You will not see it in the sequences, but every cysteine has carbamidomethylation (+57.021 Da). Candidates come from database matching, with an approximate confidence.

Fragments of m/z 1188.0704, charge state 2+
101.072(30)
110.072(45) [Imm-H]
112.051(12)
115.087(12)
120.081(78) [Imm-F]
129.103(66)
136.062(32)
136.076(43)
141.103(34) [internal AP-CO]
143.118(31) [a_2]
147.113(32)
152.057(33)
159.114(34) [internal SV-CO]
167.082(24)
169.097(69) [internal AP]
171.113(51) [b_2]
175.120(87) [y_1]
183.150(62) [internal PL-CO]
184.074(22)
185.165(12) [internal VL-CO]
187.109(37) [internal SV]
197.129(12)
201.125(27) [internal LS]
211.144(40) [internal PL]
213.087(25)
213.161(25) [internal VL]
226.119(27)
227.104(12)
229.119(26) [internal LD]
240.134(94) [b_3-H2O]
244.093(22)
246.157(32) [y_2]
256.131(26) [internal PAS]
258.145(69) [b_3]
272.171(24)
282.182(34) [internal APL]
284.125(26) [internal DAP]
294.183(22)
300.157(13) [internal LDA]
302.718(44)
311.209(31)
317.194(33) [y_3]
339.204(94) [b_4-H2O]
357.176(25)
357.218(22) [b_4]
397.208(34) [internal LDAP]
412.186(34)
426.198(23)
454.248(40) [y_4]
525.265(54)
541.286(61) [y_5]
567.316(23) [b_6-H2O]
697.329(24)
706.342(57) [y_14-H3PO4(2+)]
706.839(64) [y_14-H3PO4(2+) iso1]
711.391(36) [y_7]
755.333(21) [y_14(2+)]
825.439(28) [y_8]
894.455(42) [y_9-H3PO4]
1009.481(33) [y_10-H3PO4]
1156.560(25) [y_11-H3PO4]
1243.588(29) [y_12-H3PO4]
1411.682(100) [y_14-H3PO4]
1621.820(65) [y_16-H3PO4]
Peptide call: GLSVLDAPLPASFDS[+79.9663]NGISHAAR
Certainty: 99%
Modifications: phosphorylation on S15
Bonds covered: 11 of 22
Neutral mass: 2374.126 Da
Stretches of unproven order: G1-L2, L5-L9, P10-S15, G17-I18

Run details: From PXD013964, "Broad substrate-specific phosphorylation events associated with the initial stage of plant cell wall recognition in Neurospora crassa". The sample material stems from Neurospora crassa. Sample details: strain: FGSC 2489; genotype: wild type; medium: Vogel's salts, pre-grown on 2% sucrose; treatment: D-xylose; dose: 2 mM; time: 2 minute; extract: IMAC phosphopeptide enrichment. Acquisition instrument: Q Exactive.